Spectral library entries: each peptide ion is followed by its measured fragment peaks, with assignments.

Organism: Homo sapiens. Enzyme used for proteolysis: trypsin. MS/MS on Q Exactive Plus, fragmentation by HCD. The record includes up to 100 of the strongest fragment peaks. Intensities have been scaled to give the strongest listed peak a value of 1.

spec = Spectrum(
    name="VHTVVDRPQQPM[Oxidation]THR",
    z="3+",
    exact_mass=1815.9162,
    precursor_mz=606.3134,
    mz_array=np.array([120.081, 127.086, 129.066, 129.103, 129.112, 130.087, 136.076, 138.066, 141.101, 147.113, 155.082, 157.108, 158.093, 164.119, 166.062, 166.097, 169.096, 171.112, 173.129, 175.120, 176.119, 181.096, 185.092, 195.089, 195.112, 199.107, 201.124, 209.140, 216.097, 220.109, 221.108, 226.119, 226.154, 228.133, 235.118, 237.135, 239.115, 240.137, 244.164, 251.150, 276.145, 292.166, 312.180, 316.112, 320.173, 338.184, 341.217, 354.176, 363.201, 396.198, 413.225, 421.193, 438.273, 444.209, 468.237, 472.206, 541.278, 545.955, 551.799, 551.962, 565.283, 567.288, 571.317, 573.294, 574.288, 574.801, 576.293, 577.298, 578.978, 583.799, 589.265, 591.808, 593.319, 595.316, 595.948, 597.311, 600.308, 600.650, 609.312, 657.315, 658.845, 690.849, 691.352, 708.381, 728.881, 736.893, 740.381, 749.896, 750.401, 751.383, 758.905, 763.896, 764.403, 768.889, 781.898, 783.390, 790.903, 795.895, 946.486, 1010.483]),
    intensity_array=np.array([0.046, 0.038, 0.045, 0.657, 0.030, 0.098, 0.105, 0.031, 0.032, 0.102, 0.044, 0.037, 0.058, 0.103, 0.482, 0.030, 0.039, 0.029, 0.079, 0.470, 0.032, 0.034, 0.030, 0.078, 0.039, 0.040, 0.069, 0.201, 0.033, 0.326, 0.046, 0.066, 0.029, 0.029, 0.035, 1.000, 0.185, 0.050, 0.042, 0.046, 0.062, 0.110, 0.075, 0.030, 0.066, 0.097, 0.038, 0.041, 0.034, 0.043, 0.029, 0.031, 0.149, 0.042, 0.029, 0.067, 0.036, 0.179, 0.153, 0.058, 0.045, 0.144, 0.033, 0.073, 0.032, 0.028, 0.029, 0.035, 0.055, 0.070, 0.034, 0.049, 0.066, 0.029, 0.050, 0.047, 0.056, 0.044, 0.044, 0.036, 0.092, 0.046, 0.062, 0.220, 0.039, 0.094, 0.130, 0.121, 0.141, 0.037, 0.726, 0.083, 0.104, 0.031, 0.061, 0.044, 0.294, 0.044, 0.106, 0.037]),
    annotation=["", "", "", "", "", "", "", "", "", "", "", "y1-H2O", "y1-NH3", "", "", "", "", "", "", "y1", "", "", "", "", "", "", "", "a2", "", "", "", "", "", "", "", "b2", "", "", "", "", "", "", "y2", "", "b3-H2O", "b3", "", "int(PQQ)", "", "y3-NH3", "y3", "", "", "", "", "", "", "", "y9-CH4SO++", "", "", "", "", "y14+++", "", "", "", "", "", "y9++", "", "", "y5-CH4SO", "", "", "", "precursor-H2O+++", "", "", "y5", "y11-CH4SO++", "y11++", "y11++ isotope", "y12-CH4SO++", "", "", "y12++", "", "", "", "y13-CH4SO++", "", "", "", "y13-H2O++", "", "y13++", "", "y8-CH4SO", "y8"]
)
Confidence: 99%

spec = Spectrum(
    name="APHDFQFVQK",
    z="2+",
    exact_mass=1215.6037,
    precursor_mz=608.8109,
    mz_array=np.array([120.081, 127.087, 129.066, 129.103, 130.087, 136.076, 141.102, 143.118, 147.113, 155.082, 158.092, 159.113, 166.062, 169.097, 169.134, 171.113, 173.092, 173.129, 175.119, 183.113, 185.092, 185.129, 186.124, 187.108, 195.113, 197.129, 199.108, 200.139, 201.087, 201.124, 203.103, 204.135, 205.119, 213.087, 213.123, 215.139, 223.156, 226.119, 227.103, 228.135, 231.097, 234.146, 235.121, 239.151, 240.098, 240.134, 244.166, 251.151, 253.094, 255.146, 257.161, 258.145, 260.197, 272.172, 275.171, 276.134, 288.146, 306.156, 332.134, 348.201, 349.195, 350.146, 362.181, 374.242, 382.152, 391.161, 397.257, 400.158, 423.204, 463.231, 494.310, 516.253, 521.316, 524.765, 528.221, 538.226, 573.324, 573.806, 579.329, 599.352, 604.325, 647.294, 656.376, 675.289, 696.308, 746.364, 772.338, 774.357, 785.417, 796.438, 804.437, 829.440, 843.380, 911.464, 914.457, 942.453, 1015.521, 1048.521, 1086.572, 1087.576]),
    intensity_array=np.array([0.310, 0.046, 0.077, 1.000, 0.273, 0.177, 0.198, 0.051, 0.368, 0.086, 0.055, 0.041, 0.084, 0.133, 0.045, 0.045, 0.156, 0.054, 0.288, 0.044, 0.053, 0.042, 0.052, 0.042, 0.052, 0.064, 0.065, 0.066, 0.109, 0.060, 0.053, 0.048, 0.046, 0.070, 0.040, 0.056, 0.083, 0.087, 0.077, 0.076, 0.052, 0.048, 0.332, 0.069, 0.047, 0.146, 0.064, 0.159, 0.238, 0.056, 0.184, 0.340, 0.129, 0.050, 0.140, 0.055, 0.107, 0.069, 0.065, 0.072, 0.056, 0.146, 0.069, 0.078, 0.043, 0.080, 0.166, 0.041, 0.048, 0.041, 0.443, 0.043, 0.049, 0.266, 0.135, 0.071, 0.095, 0.041, 0.056, 0.044, 0.054, 0.060, 0.106, 0.191, 0.065, 0.043, 0.054, 0.133, 0.085, 0.083, 0.083, 0.045, 0.108, 0.157, 0.055, 0.044, 0.069, 0.089, 0.077, 0.083]),
    annotation=["imm. F", "", "", "y1-H2O", "y1-NH3", "", "a2", "", "y1", "", "", "", "", "b2", "", "", "", "", "", "", "", "", "", "", "", "", "", "", "", "", "", "", "", "", "", "", "", "", "", "", "", "", "", "", "", "", "", "", "", "", "y2-H2O", "y2-NH3", "", "", "y2", "", "b3-H2O", "b3", "", "", "", "int(PHD)", "", "y3", "", "int(DFQ)", "", "", "int(FQF)", "", "", "y8-NH3++", "", "y8++", "int(HDFQ)", "int(DFQF)", "", "", "", "", "", "", "", "", "b6", "", "int(PHDFQF)", "", "", "y6", "", "", "b7", "y7", "a8", "b8", "", "y8", "", ""]
)
Confidence: 99%

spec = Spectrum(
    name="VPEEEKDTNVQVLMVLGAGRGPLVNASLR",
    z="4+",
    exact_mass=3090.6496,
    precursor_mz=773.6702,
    mz_array=np.array([120.081, 129.103, 130.087, 136.076, 143.118, 147.113, 159.076, 159.091, 159.113, 169.097, 169.134, 171.113, 173.129, 175.120, 183.114, 183.149, 185.165, 186.124, 187.072, 187.108, 197.129, 199.108, 199.181, 200.140, 201.124, 203.121, 211.145, 213.160, 215.140, 216.098, 217.137, 226.119, 227.103, 228.135, 229.118, 240.135, 245.132, 251.151, 258.145, 262.119, 294.181, 322.188, 326.172, 341.221, 344.202, 356.146, 485.190, 499.229, 507.741, 513.224, 521.739, 530.253, 557.275, 560.320, 562.760, 570.342, 571.267, 577.252, 579.786, 584.255, 585.769, 605.859, 613.286, 618.273, 621.307, 626.292, 626.790, 634.367, 635.287, 635.383, 670.835, 676.321, 683.330, 684.838, 690.909, 691.926, 740.444, 741.464, 743.372, 805.963, 827.374, 862.506, 891.447, 898.432, 912.041, 926.550, 927.565, 967.567, 976.070, 998.548, 1004.481, 1005.486, 1012.450, 1013.461, 1042.470, 1141.541, 1190.655, 1198.560, 1199.554, 1269.597]),
    intensity_array=np.array([0.397, 0.274, 0.070, 0.228, 0.055, 0.131, 0.051, 0.070, 0.056, 0.045, 0.198, 0.071, 0.063, 0.317, 0.078, 0.075, 0.116, 0.051, 0.047, 0.050, 0.165, 0.081, 0.054, 0.114, 0.137, 0.072, 0.134, 0.088, 0.054, 0.061, 0.068, 0.050, 0.151, 0.192, 0.063, 0.057, 0.150, 0.053, 0.051, 0.066, 0.050, 0.047, 0.051, 0.045, 0.070, 0.078, 0.068, 0.049, 0.107, 0.109, 0.073, 0.047, 0.114, 0.058, 0.063, 0.059, 0.091, 0.095, 0.081, 0.061, 0.156, 0.120, 0.057, 0.059, 0.087, 0.053, 0.175, 0.949, 0.247, 0.069, 0.047, 0.079, 0.049, 0.178, 0.779, 0.164, 0.707, 0.135, 0.090, 1.000, 0.047, 0.952, 0.048, 0.049, 0.516, 0.099, 0.047, 0.058, 0.292, 0.058, 0.076, 0.093, 0.061, 0.065, 0.108, 0.090, 0.052, 0.048, 0.079, 0.056]),
    annotation=["", "", "", "", "int(LG-CO)", "", "int(AS)", "", "", "", "a2", "int(LG)", "int(SL-CO)", "y1", "int(SL-H2O)", "int(PL-CO)", "int(VL-CO)", "", "", "", "b2", "int(PE-CO)", "", "int(VQ-CO)", "int(SL)", "", "int(PL)", "int(VL)", "", "int(TN)", "int(LM-CO)", "", "int(PE)", "int(VQ)", "", "int(EK-H2O)", "int(LM)", "", "int(EK)", "", "", "", "b3", "int(QVL)", "int(VLM)", "int(PEE)", "int(PEEE)", "", "", "b9-NH3++", "b9++", "", "", "y5", "b10-NH3++", "y11++", "", "", "", "b5", "", "y12++", "int(PEEEK)", "", "", "", "b11-NH3++", "y13++", "", "", "", "b12-NH3++", "", "b12++", "y14++", "", "y15++", "", "", "y16++", "b7", "y17++", "", "", "y18++", "y9", "", "", "y19++", "", "", "", "", "", "b9", "b10", "y23++", "", "", "b11"]
)
Confidence: 99%

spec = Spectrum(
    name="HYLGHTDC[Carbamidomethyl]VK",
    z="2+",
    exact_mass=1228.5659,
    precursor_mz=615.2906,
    mz_array=np.array([120.081, 127.087, 129.066, 129.103, 130.087, 133.043, 136.075, 138.066, 141.102, 147.113, 153.102, 155.081, 157.097, 159.076, 166.062, 169.097, 171.113, 175.120, 183.150, 185.092, 185.128, 186.124, 187.107, 195.089, 195.113, 197.129, 199.108, 200.175, 201.123, 209.092, 210.025, 212.104, 215.139, 226.119, 226.154, 227.103, 228.113, 228.171, 229.118, 239.114, 240.098, 240.135, 243.145, 244.129, 244.165, 245.076, 246.181, 256.107, 258.145, 260.197, 273.135, 275.209, 288.120, 297.192, 299.244, 301.130, 309.155, 312.121, 315.169, 337.151, 355.161, 356.145, 369.180, 371.232, 373.172, 387.190, 396.202, 406.213, 412.691, 414.233, 434.169, 442.196, 443.300, 452.181, 469.227, 470.189, 478.706, 487.218, 492.704, 515.281, 521.241, 580.276, 586.364, 587.358, 596.331, 597.307, 598.296, 608.293, 622.286, 632.354, 668.410, 722.822, 759.341, 816.377, 826.482, 929.454, 930.472, 954.580, 1092.526, 1093.510]),
    intensity_array=np.array([0.061, 0.029, 0.025, 1.000, 0.172, 0.035, 0.075, 0.039, 0.055, 0.216, 0.029, 0.034, 0.036, 0.044, 0.026, 0.031, 0.034, 0.218, 0.122, 0.025, 0.027, 0.053, 0.028, 0.031, 0.059, 0.032, 0.054, 0.052, 0.041, 0.055, 0.048, 0.032, 0.033, 0.148, 0.033, 0.124, 0.049, 0.037, 0.056, 0.030, 0.029, 0.056, 0.038, 0.041, 0.036, 0.032, 0.029, 0.031, 0.073, 0.040, 0.237, 0.031, 0.096, 0.027, 0.042, 0.231, 0.041, 0.027, 0.032, 0.065, 0.050, 0.195, 0.025, 0.027, 0.110, 0.143, 0.092, 0.057, 0.043, 0.052, 0.025, 0.069, 0.027, 0.028, 0.049, 0.115, 0.036, 0.044, 0.028, 0.056, 0.043, 0.026, 0.117, 0.073, 0.034, 0.072, 0.074, 0.027, 0.060, 0.067, 0.036, 0.027, 0.033, 0.073, 0.029, 0.086, 0.050, 0.037, 0.062, 0.026]),
    annotation=["", "", "", "y1-H2O", "y1-NH3", "imm. C(cam)", "imm. Y", "", "", "y1", "", "", "", "", "", "", "", "", "", "", "", "", "", "", "", "", "", "", "", "", "", "", "", "", "", "", "", "y2-H2O", "", "", "", "", "", "", "", "", "y2", "", "", "", "a2", "", "", "", "", "b2", "", "", "", "", "", "", "", "", "", "", "b3-H2O", "y3", "b7++", "", "", "", "", "", "", "", "", "", "b8++", "", "y4", "", "", "", "", "", "", "b5", "y5", "", "", "", "y6", "y7", "", "y8", "", "", "y9", ""]
)
Confidence: 99%